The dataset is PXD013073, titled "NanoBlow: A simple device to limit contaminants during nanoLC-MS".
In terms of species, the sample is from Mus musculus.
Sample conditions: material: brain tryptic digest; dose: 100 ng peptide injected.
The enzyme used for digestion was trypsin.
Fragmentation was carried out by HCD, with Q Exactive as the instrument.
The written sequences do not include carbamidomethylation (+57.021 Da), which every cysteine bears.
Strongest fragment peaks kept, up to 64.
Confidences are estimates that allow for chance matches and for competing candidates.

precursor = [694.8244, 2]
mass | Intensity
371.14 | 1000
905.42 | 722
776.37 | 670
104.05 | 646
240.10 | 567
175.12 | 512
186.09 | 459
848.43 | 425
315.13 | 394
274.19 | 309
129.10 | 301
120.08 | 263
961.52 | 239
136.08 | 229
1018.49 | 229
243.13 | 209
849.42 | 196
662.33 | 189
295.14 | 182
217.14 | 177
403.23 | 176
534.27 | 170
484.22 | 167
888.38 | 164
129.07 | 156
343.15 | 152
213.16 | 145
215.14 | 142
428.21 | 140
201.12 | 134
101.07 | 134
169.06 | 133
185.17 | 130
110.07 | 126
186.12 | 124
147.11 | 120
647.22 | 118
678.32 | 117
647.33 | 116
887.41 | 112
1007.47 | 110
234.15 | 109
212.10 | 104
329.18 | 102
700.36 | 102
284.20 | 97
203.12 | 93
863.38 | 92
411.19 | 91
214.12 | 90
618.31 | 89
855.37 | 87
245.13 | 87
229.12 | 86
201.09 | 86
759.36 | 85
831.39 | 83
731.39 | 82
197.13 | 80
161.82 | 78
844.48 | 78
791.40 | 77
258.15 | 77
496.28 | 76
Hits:
  (-17.03)-QQMLENQMEVR: 99%
PTMs: cyclisation to pyroglutamate on the N-terminus; Theoretical neutral mass: 1387.6224 Da; Error: +8.5 ppm; Share of listed intensity explained: 53%; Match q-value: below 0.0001; Measured neutral mass: 1387.634 Da
Fragment assignments:
101.07	imm. Q
104.05	imm. M
175.12	y1
201.12	EV-CO internal
212.10	a2
215.14	LE-CO internal
217.14	ML-CO internal
229.12	EV internal
240.10	b2
243.13	LE internal
245.13	ML internal
274.19	y2
343.15	a3
371.14	b3
403.23	y3
484.22	b4
534.27	y4
662.33	y5
776.37	y6
855.37	b7
887.41	y7-H2O
905.42	y7
1018.49	y8
Likely interfering peptide: GQELIGLMANSQK [z=2] - y1 147.11, b2 186.09, b3 315.13, b4 428.21, y6 678.32, y7 791.40, y8 848.43, y9 961.52